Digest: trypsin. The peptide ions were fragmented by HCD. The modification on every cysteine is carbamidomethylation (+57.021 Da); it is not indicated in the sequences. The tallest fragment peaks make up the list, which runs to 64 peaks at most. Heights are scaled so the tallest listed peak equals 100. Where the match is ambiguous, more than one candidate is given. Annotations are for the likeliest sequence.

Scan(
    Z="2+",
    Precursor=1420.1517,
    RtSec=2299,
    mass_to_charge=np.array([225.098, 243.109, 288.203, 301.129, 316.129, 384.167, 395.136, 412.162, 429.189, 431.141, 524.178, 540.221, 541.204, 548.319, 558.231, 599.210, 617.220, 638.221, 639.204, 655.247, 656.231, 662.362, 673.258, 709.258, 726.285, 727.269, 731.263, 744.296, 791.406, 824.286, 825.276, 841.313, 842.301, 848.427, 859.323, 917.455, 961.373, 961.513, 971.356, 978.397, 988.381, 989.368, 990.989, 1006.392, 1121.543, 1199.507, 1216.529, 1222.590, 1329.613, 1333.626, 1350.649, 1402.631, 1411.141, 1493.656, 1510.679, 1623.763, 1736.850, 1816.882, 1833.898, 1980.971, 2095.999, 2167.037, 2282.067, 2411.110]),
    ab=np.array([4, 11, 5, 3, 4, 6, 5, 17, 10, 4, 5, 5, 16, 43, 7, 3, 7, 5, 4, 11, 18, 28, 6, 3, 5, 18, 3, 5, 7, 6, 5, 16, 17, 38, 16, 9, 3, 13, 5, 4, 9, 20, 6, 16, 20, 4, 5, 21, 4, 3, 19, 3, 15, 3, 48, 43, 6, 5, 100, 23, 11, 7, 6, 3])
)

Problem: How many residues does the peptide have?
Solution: Residue count: 23.

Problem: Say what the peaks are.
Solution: {"b2-H2O": 225.098, "b2": 243.109, "y2": 288.203, "int(NW)": 301.129, "int(WE)": 316.129, "b3-NH3": 412.162, "b3": 429.189, "int(EDAD)": 431.141, "b4-H2O": 540.221, "b4-NH3": 541.204, "y4": 548.319, "b4": 558.231, "b5-H2O": 655.247, "b5-NH3": 656.231, "y5": 662.362, "b5": 673.258, "b6-H2O": 726.285, "b6-NH3": 727.269, "b6": 744.296, "y6": 791.406, "b7-H2O": 841.313, "b7-NH3": 842.301, "y7": 848.427, "b7": 859.323, "y15^2+": 917.455, "y8": 961.513, "a8": 978.397, "b8-H2O": 988.381, "b8-NH3": 989.368, "y16^2+": 990.989, "b8": 1006.392, "y9": 1121.543, "b10-NH3": 1199.507, "b10": 1216.529, "y10": 1222.590, "b11": 1329.613, "y11-NH3": 1333.626, "y11": 1350.649, "prec-H2O^2+": 1411.141, "y12-NH3": 1493.656, "y12": 1510.679, "y13": 1623.763, "y14": 1736.850, "y15-NH3": 1816.882, "y15": 1833.898, "y16": 1980.971, "y17": 2095.999, "y18": 2167.037, "y19": 2282.067, "y20": 2411.110}

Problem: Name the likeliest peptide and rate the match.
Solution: QNWEDADFPILCQTCLGENPYIR 99%